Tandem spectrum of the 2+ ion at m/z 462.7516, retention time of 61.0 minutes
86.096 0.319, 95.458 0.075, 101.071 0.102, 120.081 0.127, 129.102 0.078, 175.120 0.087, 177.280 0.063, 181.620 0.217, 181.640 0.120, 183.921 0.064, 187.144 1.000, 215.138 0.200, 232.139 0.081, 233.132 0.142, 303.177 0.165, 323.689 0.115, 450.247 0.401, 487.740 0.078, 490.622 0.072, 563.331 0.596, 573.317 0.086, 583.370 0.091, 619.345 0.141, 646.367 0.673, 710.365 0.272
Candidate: TLM[Oxidation]LFAGR, probability 99%
Formula: C41H69N11O11S | Precursor error: -1.3 ppm | Matched intensity: 73% | Cleavages seen: 6 of 7 | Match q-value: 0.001 | Measured neutral mass: 923.489 Da | Order not fixed by the main ion series: T1-L2
Marked peaks:
86.096 0.319 immonium L/I, 95.458 0.075 ?, 101.071 0.102 ?, 120.081 0.127 immonium F, 129.102 0.078 ?, 175.120 0.087 y1, 177.280 0.063 ?, 181.620 0.217 ?, 181.640 0.120 ?, 183.921 0.064 ?, 187.144 1.000 a2, 215.138 0.200 b2, 232.139 0.081 y2, 233.132 0.142 ?, 303.177 0.165 y3, 323.689 0.115 ?, 450.247 0.401 y4, 487.740 0.078 ?, 490.622 0.072 ?, 563.331 0.596 y5, 573.317 0.086 ?, 583.370 0.091 ?, 619.345 0.141 ?, 646.367 0.673 y6-CH4SO, 710.365 0.272 y6

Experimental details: Species sampled: Arabidopsis thaliana. Experimental condition: genotype: DCS3 overexpression (HA tag); treatment: immunoprecipitation bait DCS3 (HA tag). Proteolysis: trypsin. Recorded with HCD fragmentation (instrument: Orbitrap Fusion).